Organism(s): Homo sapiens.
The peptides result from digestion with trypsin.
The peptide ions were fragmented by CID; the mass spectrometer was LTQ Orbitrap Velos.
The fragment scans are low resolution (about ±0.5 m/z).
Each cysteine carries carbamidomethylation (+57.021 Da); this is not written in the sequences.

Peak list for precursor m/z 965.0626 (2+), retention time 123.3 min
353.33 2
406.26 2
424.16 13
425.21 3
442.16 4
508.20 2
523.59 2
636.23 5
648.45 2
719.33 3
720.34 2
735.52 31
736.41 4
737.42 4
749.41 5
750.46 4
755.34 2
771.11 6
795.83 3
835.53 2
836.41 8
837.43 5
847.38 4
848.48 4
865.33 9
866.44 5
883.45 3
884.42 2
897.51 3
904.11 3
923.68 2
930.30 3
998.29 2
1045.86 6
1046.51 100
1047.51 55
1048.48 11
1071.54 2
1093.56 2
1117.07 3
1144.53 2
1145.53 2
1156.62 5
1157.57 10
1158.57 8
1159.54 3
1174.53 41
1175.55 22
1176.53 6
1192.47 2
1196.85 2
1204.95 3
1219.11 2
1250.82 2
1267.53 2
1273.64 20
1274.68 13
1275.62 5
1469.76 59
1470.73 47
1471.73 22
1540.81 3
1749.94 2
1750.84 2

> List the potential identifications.
SLSTAPVVQPLSIQDLVR[+6.0201] (confident, 99%)

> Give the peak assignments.
442.16,b5-H2O
508.20,y4
636.23,y5
735.52,y13++
749.41,y6
755.34,b8
836.41,y7
837.43,y7 M+1
865.33,b9-H2O
883.45,b9
884.42,b9 M+1
1046.51,y9
1047.51,y9 M+1
1093.56,b11
1156.62,y10-H2O
1157.57,y10-NH3
1158.57,y10-NH3 M+1
1174.53,y10
1175.55,y10 M+1
1273.64,y11
1274.68,y11 M+1
1469.76,y13
1470.73,y13 M+1
1540.81,y14

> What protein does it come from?
Brefeldin A-inhibited guanine nucleotide-exchange protein 3 (ARFGEF3, Q5TH69), residues 1072 to 1089.